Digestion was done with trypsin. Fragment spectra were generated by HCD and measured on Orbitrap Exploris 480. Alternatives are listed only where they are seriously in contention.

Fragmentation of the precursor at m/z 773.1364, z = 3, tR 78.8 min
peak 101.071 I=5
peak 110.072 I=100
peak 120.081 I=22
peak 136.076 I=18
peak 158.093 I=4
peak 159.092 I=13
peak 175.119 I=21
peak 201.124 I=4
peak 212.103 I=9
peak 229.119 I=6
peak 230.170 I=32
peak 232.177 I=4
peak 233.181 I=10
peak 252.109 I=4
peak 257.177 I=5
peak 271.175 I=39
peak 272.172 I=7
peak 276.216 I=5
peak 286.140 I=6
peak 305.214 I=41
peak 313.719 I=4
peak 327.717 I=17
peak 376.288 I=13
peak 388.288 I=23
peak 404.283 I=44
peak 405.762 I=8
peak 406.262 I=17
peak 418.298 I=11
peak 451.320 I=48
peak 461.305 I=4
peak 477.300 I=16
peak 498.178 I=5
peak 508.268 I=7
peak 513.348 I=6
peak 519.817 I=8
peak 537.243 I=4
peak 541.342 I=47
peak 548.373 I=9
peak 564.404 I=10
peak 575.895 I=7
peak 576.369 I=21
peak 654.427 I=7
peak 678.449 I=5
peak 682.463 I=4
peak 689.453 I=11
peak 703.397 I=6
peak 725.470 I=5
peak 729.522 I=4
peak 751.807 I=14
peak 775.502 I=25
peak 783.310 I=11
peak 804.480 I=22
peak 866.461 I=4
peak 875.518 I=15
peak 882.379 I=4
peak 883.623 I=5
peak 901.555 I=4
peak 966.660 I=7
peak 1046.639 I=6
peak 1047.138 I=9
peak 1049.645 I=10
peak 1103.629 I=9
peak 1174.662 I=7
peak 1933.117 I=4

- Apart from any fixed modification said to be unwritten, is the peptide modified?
  Yes, record a TMTpro tag on the N-terminus, oxidation on M11, a TMTpro tag on K12 and a TMTpro tag on K13.

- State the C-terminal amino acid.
  Lysine, i.e. K.

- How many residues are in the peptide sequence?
  It has 13 residues.

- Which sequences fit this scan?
  #1 [TMTpro]-TAVLDAIDALM[Oxidation]K[TMTpro]K[TMTpro] (0.99)

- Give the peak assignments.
  intact tag 305.214; b1 406.262; y1 451.320; b2 477.300; a3 548.373; b3 576.369; b4 689.453; precursor-CH4SO^3 751.807; b5 804.480; b6 875.518; y2 883.623; y3-CH4SO 966.660; b8 1103.629; b9 1174.662

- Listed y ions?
  y1 and y2.

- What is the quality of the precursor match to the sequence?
  The deviation from the calculated m/z of 773.1376 is -1.5 ppm.

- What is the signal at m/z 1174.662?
  At m/z 1174.662: b9, corresponding to the first 9 residues (TAVLDAIDA), charge 1+.

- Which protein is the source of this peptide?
  Ran GTPase-activating protein 1 (Rangap1, P46061), residues 490 to 502.